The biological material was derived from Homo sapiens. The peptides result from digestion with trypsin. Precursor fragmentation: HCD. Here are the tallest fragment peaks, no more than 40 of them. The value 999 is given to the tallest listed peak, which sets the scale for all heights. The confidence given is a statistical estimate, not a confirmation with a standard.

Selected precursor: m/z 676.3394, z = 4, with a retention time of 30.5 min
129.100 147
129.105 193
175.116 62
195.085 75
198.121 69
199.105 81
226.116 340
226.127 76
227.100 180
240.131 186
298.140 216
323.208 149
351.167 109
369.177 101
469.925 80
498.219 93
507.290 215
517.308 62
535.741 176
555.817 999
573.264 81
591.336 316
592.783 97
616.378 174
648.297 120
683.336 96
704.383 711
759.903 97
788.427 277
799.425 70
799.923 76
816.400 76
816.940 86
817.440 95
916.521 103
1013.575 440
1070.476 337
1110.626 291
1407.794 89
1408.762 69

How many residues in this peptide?
25 amino acid residues.

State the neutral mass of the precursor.
2701.328 Da [(m/z − 1.00728) × 4].

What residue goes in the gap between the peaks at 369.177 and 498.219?
Taking the difference yields 129.042, in agreement with glutamate (E), residue mass 129.043.

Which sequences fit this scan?
[Gln->pyro-Glu]-QKEEGKSQGDPQPEAPPKGDVQTIR
Probability correct: 99%

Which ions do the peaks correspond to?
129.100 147 ?
129.105 193 ?
175.116 62 y1
195.085 75 ?
198.121 69 ?
199.105 81 ?
226.116 340 ?
226.127 76 ?
227.100 180 ?
240.131 186 b2
298.140 216 internal-PEA
323.208 149 internal-PPK
351.167 109 b3-H2O
369.177 101 b3
469.925 80 y13(3+)
498.219 93 b4
507.290 215 y9(2+)
517.308 62 y4
535.741 176 b10(2+)
555.817 999 y10(2+)
573.264 81 ?
591.336 316 y11(2+)
592.783 97 ?
616.378 174 y5
648.297 120 b12(2+)
683.336 96 b6
704.383 711 y13(2+)
759.903 97 y14-NH3(2+)
788.427 277 y7
799.425 70 ?
799.923 76 ?
816.400 76 ?
816.940 86 y15(2+)
817.440 95 y15(2+) iso1
916.521 103 y8
1013.575 440 y9
1070.476 337 b10
1110.626 291 y10
1407.794 89 ?
1408.762 69 ?

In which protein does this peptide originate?
Xin actin-binding repeat-containing protein 1 (XIRP1, Q702N8), residues 571 to 595.